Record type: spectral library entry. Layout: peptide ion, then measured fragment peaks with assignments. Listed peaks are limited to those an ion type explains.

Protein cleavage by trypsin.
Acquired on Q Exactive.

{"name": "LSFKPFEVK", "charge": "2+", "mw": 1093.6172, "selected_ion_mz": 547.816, "x": [120.081, 129.102, 130.086, 147.113, 173.129, 183.113, 201.124, 228.170, 246.182, 310.177, 365.219, 374.172, 375.221, 473.240, 491.270, 502.265, 522.289, 619.346, 747.440, 849.442, 981.538], "relInt": [774, 999, 303, 473, 127, 31, 121, 19, 142, 113, 35, 267, 46, 113, 33, 21, 21, 486, 57, 19, 37], "assignment": ["Imm-F", "y1-H2O+", "y1-NH3+", "y1+", "a2+", "b2-H2O+", "b2+", "y2-H2O+", "y2+", "y5++", "y6-H2O++", "int(PFE)", "y3+", "int(PFEV)", "y8++", "int(KPFE)", "y4+", "y5+", "y6+", "b7+", "y8+"]}
Estimated confidence: 0.99

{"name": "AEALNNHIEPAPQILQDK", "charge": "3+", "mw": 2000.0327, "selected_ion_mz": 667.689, "x": [101.070, 102.056, 110.072, 129.103, 130.087, 147.113, 173.093, 201.088, 262.141, 272.125, 339.203, 357.177, 366.151, 372.188, 373.173, 390.199, 394.209, 412.732, 452.288, 479.235, 503.285, 616.366, 695.372, 733.334, 744.424, 750.349, 841.481, 992.478, 1009.572], "relInt": [170, 584, 318, 182, 148, 219, 999, 979, 256, 221, 222, 34, 88, 134, 160, 134, 38, 41, 33, 66, 234, 215, 50, 46, 51, 62, 768, 86, 328], "assignment": ["Imm-Q", "Imm-E", "Imm-H", "y1-H2O+", "y1-NH3+", "y1+", "a2+", "b2+", "y2+", "b3+", "int(PQI)", "int(LQD)", "int(NNH)", "y3-H2O+", "y3-NH3+", "y3+", "int(PAPQ)", "y7-NH3++", "int(PQIL)", "int(LNNH)", "y4+", "y5+", "int(PQILQD)", "b7-NH3+", "y6+", "b7+", "y7+", "b9+", "y9+"]}
Estimated confidence: 0.99

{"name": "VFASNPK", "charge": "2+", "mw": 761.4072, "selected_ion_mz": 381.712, "x": [120.081, 129.103, 130.086, 147.113, 191.118, 202.083, 219.115, 219.150, 226.156, 244.166, 247.144, 273.120, 288.136, 306.146, 341.182, 358.210, 420.190, 428.217, 445.243, 498.270, 516.279, 663.346], "relInt": [999, 134, 74, 158, 48, 23, 64, 261, 147, 653, 37, 17, 23, 31, 69, 64, 33, 53, 112, 21, 353, 194], "assignment": ["Imm-F", "y1-H2O+", "y1-NH3+", "y1+", "int(FA-CO)", "int(SN)", "int(FA)", "a2+", "y2-H2O+", "y2+", "b2+", "int(ASN)", "int(FAS-H2O)", "int(FAS)", "y3-NH3+", "y3+", "int(FASN)", "y4-NH3+", "y4+", "y5-H2O+", "y5+", "y6+"]}
Estimated confidence: 0.99